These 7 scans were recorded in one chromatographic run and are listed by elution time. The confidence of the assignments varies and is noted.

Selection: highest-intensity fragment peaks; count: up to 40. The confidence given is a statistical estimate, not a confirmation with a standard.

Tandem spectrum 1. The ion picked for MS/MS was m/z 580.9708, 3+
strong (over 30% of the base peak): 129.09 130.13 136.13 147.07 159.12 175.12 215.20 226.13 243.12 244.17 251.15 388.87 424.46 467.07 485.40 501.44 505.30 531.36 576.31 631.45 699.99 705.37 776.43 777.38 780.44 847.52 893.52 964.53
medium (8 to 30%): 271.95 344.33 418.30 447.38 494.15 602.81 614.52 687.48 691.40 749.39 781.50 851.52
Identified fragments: y1 +R (175.12), y3 +KD (418.30), y4 +S (505.30), y5 +A (576.31), y6 +E (705.37), y7 +A (776.43), y7++ (388.87), y8 +A (847.52), y8++ (424.46), y12++ (631.45), y13++ +H (699.99), y13+++ (467.07), y14++ +V (749.39), b2 +LE (243.12), b7 (780.44), b8 +L (893.52), b8++ (447.38), b9 +A (964.53), y14-H2O+++ (494.15), a2 (215.20), y7 iso1 (777.38), b7 iso1 (781.50)
Proposed sequence: LEVHTEALAAEASKDR isolated at M+1 (confident)
Matched intensity: 63% | Bonds covered: 11 of 15

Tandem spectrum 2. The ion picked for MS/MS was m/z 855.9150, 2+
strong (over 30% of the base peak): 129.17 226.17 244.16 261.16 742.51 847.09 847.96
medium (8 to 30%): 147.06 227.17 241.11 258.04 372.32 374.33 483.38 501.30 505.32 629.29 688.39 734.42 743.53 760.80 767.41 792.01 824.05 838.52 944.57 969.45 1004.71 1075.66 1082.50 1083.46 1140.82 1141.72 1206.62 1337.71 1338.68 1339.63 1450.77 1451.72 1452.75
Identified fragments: y1 +K (147.06), y2 +N (261.16), y3 +I (374.33), y4 +M (505.32), y6 +MM (767.41), y8 +SD (969.45), y9 +L (1082.50), y11 +EQ (1339.63), y12++ +K (734.42), y13++ +N[Deamidated] (792.01), b2 +KN[Deamidated] (244.16), b3 +K (372.32), b4 +E (501.30), b5 +Q (629.29), b6 +L (742.51), b8 +SD (944.57), b9 +M (1075.66), b10 +M (1206.62), b11 +M (1337.71), b12 +I (1450.77), y1-H2O (129.17), b2-H2O (226.17), b4-H2O (483.38), parent-H2O++ (847.09), b6 iso1 (743.53), b11 iso1 (1338.68), b12 iso1 (1451.72)
Proposed sequence: KN[Deamidated]KEQLSDMMMINK (fairly confident)
Matched intensity: 74% | Bonds covered: 12 of 13

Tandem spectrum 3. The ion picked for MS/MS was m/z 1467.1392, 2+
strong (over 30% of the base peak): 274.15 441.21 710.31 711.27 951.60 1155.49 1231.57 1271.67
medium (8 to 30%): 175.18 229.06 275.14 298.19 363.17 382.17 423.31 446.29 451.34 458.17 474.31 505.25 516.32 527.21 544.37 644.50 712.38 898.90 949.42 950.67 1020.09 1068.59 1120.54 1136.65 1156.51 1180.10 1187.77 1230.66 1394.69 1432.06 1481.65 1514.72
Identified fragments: y1 +R (175.18), y3 +TS (363.17), y6 +PYS (710.31), y12 (1230.66), b3 +SAD (274.15), b5 +VT (474.31), y11-H2O (1155.49), b7-H2O (644.50), a5 (446.29), y6 iso1 (711.27), y11-H2O iso1 (1156.51)
Proposed sequence: SADVTTSPYADTQNSYGCATSTPYSTSR isolated at M+2 (fairly confident)

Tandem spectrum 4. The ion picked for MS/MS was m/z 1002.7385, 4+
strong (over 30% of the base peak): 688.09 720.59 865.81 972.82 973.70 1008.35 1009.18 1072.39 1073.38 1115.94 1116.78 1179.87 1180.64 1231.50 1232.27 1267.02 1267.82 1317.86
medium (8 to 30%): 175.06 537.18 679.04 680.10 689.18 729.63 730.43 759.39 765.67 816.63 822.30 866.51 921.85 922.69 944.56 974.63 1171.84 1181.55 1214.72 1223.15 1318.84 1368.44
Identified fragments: y1 +R (175.06), y13++ (822.30), y15++ +LS (922.69), y19++ (1115.94), y21++ +CQ (1231.50), y23++ +TA (1317.86), y24++ +T (1368.44), b7 (759.39), b9 +GQ (944.56), b10 or y18++ (1072.39), y31+++ or y20++ (1179.87), y22++ or y34+++ (1267.02)
Proposed sequence: LPSSSTWGQQSNTTACQSQATLSLAEIQ[+0.9840]KLEEERER (leaning)

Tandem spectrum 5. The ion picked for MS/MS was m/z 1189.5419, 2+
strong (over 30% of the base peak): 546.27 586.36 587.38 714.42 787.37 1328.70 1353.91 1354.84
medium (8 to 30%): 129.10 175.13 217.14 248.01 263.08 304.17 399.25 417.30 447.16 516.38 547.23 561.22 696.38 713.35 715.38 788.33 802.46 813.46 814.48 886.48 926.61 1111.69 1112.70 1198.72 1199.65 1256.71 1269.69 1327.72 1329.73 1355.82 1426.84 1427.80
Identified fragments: y5 (516.38), b2 +LC (217.14), b3 +S (304.17), b4 +L (417.30), y1-H2O (129.10), b4-H2O (399.25), b7-H2O (714.42), a10 (1111.69), b7-H2O iso1 (715.38)
Proposed sequence: LCSLLDSEDYNTCEGAFGALQK isolated at M+1 (tentative)

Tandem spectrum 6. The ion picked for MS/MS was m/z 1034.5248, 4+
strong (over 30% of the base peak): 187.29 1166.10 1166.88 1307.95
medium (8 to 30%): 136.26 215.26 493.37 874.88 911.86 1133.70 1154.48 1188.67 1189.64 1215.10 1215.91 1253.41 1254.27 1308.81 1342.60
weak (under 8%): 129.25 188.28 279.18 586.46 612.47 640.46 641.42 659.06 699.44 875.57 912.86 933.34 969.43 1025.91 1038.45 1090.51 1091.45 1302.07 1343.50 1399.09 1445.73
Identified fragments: y9 (1188.67), y10++ +K (659.06), y11 +E (1445.73), y22++ (1342.60), y23++ +L (1399.09), y29+++ (1133.70), y30+++ +P (1166.10), y31+++ +F (1215.10), y32+++ +D (1253.41), b2 +TL (215.26), b4 +YD (493.37), b5 +F (640.46), a2 (187.29), imm(Y) (136.26), y9 iso1 (1189.64)
Proposed sequence: TLYDFPGNDAEDLPFKKGEILVIIEKPEEQWWSAR isolated at M+1 (tentative); or TLYDFPGN[Deamidated]DAEDLPFKKGEILVIIEKPEEQWWSAR (doubtful)

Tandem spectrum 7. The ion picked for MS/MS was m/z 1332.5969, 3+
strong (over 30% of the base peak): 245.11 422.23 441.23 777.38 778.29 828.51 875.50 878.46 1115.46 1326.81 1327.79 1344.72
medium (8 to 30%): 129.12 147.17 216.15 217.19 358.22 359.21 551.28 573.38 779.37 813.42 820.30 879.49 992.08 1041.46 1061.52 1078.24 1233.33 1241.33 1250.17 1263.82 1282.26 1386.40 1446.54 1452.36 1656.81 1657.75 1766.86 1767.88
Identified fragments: y1 +K (147.17), y3 +FQ (422.23), y4 +E (551.28), y6 +PE (777.38), y7 +T (878.46), y8 +Y (1041.46), y11 +GDM (1344.72), y14 +PNT (1656.81), y19++ (1115.46), b2 +SQ (216.15), b15 (1766.86), y1-H2O (129.12), b10-H2O++ (573.38), y6 iso1 (778.29), y7 iso1 (879.49), y14 iso1 (1657.75), b15 iso1 (1767.88)
Proposed sequence: SQTAEYMQSHVEDFLPFLTNPNTGDMYTPEEFQK isolated at M+1 (tentative); or SQTAEYMQSHVEDFLPFLTN[Deamidated]PNTGDMYTPEEFQK (doubtful); or SQTAEYMQ[Deamidated]SHVEDFLPFLTNPNTGDMYTPEEFQK (doubtful)

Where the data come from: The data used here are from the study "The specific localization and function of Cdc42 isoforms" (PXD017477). Sampled organism(s): Homo sapiens. Proteins were cut into peptides with trypsin. Fragmentation was carried out by HCD, with Orbitrap Fusion as the instrument. Fragment tolerance: 0.5 m/z.